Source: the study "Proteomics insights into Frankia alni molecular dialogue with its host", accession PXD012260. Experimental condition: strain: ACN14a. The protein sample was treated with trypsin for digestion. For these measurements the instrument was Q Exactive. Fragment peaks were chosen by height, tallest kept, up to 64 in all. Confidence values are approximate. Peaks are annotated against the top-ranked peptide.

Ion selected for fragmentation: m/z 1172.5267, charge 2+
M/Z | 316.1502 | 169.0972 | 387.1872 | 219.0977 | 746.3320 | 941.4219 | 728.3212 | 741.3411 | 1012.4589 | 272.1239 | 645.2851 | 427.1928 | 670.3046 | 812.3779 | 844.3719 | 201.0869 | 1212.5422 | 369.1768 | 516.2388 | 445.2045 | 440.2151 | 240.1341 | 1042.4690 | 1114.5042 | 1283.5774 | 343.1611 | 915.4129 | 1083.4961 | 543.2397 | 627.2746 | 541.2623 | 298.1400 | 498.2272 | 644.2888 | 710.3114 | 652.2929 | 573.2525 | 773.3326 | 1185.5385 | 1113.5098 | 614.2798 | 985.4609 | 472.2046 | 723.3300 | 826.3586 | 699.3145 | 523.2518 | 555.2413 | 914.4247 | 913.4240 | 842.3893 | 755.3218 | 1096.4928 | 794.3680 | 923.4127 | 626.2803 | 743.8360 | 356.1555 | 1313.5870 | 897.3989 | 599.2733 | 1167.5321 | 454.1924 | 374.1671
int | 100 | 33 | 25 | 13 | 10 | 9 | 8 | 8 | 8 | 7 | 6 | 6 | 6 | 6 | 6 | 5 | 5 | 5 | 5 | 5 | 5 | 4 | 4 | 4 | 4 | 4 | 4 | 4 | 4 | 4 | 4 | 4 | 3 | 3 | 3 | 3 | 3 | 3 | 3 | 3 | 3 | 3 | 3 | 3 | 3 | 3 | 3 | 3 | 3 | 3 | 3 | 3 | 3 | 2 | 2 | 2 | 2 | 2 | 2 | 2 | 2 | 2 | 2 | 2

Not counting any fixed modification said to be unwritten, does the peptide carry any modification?
Negative.

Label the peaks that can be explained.
219.0977 y2 +AE; 316.1502 y3 +P; 387.1872 y4 +A; 374.1671 b4; 445.2045 b5 +A; 516.2388 b6 +A; 645.2851 b7 +E; 746.3320 b8 +T; 914.4247 b10 +PA; 985.4609 b11 +A; 1114.5042 b12 +E; 1185.5385 b13 +A; 201.0869 y2-H2O; 298.1400 y3-H2O; 369.1768 y4-H2O; 1212.5422 y13-H2O; 356.1555 b4-H2O; 427.1928 b5-H2O; 498.2272 b6-H2O; 627.2746 b7-H2O; 728.3212 b8-H2O; 826.3586 b9-NH3; 897.3989 b10-NH3; 1096.4928 b12-H2O; 1167.5321 b13-H2O; 169.0972 int PA; 240.1341 int PAA; 272.1239 int AAE; 343.1611 int AAEA; 440.2151 int PAAEA; 541.2623 int PAAEAT

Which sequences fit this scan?
ASQSAAETPAAEATEAAEAAEAPAE
Reliability: 98%